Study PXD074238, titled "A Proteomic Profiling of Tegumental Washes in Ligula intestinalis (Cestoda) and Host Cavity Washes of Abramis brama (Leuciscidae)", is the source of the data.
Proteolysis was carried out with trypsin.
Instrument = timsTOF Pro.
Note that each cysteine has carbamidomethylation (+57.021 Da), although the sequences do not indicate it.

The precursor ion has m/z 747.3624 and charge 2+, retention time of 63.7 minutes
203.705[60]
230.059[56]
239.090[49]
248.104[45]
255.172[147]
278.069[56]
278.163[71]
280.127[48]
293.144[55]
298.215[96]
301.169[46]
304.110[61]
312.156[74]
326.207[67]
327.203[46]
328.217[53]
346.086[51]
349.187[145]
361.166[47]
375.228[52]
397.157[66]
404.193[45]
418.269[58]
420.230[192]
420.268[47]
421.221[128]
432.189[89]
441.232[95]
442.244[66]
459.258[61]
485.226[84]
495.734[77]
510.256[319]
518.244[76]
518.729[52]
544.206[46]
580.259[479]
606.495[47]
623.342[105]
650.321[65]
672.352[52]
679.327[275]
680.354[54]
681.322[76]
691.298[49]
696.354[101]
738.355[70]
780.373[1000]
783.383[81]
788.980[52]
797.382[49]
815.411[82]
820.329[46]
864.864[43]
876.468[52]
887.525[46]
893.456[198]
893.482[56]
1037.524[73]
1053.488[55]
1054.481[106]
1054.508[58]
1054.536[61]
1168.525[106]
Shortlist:
#1 [+27.9949]-LLADCITVCAAMK (prob. 85%)
Modified residues: formylation on the N-terminus | Theoretical neutral mass: 1492.7088 Da | Precursor error: +1.0 ppm | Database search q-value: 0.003
Annotation:
ion	m/z
b2	255.172
a3	298.215
b3	326.207
y3	349.187
y4	420.230
internal TVCA	432.189
b4	441.232
y9-H2O^2	518.244
y9-NH3^2	518.729
y5	580.259
y6	679.327
prec-H2O^2	738.355
y7	780.373
b7-H2O	797.382
b7	815.411
y8	893.456
y9	1053.488
y10	1168.525